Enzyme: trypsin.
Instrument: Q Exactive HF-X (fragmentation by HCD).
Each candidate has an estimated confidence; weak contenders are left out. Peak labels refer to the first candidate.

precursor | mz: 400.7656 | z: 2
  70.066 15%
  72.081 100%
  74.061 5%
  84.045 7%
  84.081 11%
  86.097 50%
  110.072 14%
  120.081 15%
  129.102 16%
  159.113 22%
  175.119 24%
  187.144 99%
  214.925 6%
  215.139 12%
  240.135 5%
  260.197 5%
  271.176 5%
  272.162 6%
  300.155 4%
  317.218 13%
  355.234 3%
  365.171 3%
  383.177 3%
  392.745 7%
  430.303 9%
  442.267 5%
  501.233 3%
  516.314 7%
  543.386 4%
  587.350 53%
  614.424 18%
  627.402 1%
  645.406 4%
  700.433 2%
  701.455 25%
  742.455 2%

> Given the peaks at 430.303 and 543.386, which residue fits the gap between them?
The residue matching the gap of 113.083 is leucine or isoleucine (L/I), residue mass 113.084.

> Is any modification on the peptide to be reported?
The answer is no.

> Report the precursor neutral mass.
Take the m/z, subtract 1.00728, multiply what remains by 2, and you get 799.517 Da.

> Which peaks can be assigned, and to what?
y2 +LK = 260.197, y3 +G = 317.218, y4 +L = 430.303, y5 +L = 543.386, y6 +A = 614.424, y7 +S = 701.455, y1-H2O = 129.102, b3-H2O = 240.135, a2 = 159.113, int(SAL) = 272.162, int(ALLG) = 355.234, imm(V) = 72.081, imm(K-NH3) = 84.081, imm(L/I) = 86.097

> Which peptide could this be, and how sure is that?
VSALLGLK
P(correct): 0.99

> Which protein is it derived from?
Little elongation complex subunit 1 (Ice1, E9Q286), residues 1756 to 1763.